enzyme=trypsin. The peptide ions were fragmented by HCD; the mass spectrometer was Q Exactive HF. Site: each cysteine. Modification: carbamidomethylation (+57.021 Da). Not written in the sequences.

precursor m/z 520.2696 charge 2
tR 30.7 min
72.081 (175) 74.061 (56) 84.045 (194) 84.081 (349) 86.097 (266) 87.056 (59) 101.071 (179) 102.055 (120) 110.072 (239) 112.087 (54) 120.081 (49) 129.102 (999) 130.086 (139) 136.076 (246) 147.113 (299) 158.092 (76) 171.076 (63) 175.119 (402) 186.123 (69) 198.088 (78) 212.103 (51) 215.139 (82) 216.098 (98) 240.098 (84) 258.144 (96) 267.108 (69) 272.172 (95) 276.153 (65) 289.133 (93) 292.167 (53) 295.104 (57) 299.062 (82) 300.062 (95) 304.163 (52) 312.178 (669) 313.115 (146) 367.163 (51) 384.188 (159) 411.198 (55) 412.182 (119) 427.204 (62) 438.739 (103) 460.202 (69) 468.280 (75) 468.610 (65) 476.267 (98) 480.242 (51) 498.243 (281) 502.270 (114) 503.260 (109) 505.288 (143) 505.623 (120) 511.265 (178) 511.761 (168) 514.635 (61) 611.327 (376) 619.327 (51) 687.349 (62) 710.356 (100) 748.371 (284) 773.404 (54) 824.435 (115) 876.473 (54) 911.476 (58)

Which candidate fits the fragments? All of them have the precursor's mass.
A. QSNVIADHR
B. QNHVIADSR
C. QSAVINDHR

The answer is A, QSNVIADHR. Count the b and y ions that match: 8 for A, 2 for B and 6 for C.

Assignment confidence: high
Fragment annotation:
| m/z | ion |
|---|---|
| 72.081 | imm V |
| 84.045 | imm Q-NH3 |
| 86.097 | imm L/I |
| 87.056 | imm N |
| 101.071 | a1 |
| 110.072 | imm H |
| 112.087 | imm R-NH3 |
| 158.092 | y1-NH3 |
| 175.119 | y1 |
| 198.088 | b2-H2O |
| 216.098 | b2 |
| 312.178 | y2 |
| 313.115 | b3-NH3 |
| 411.198 | b4-H2O |
| 412.182 | b4-NH3 |
| 427.204 | y3 |
| 498.243 | y4 |
| 511.265 | p-H2O 2+ |
| 611.327 | y5 |
| 824.435 | y7 |
| 911.476 | y8 |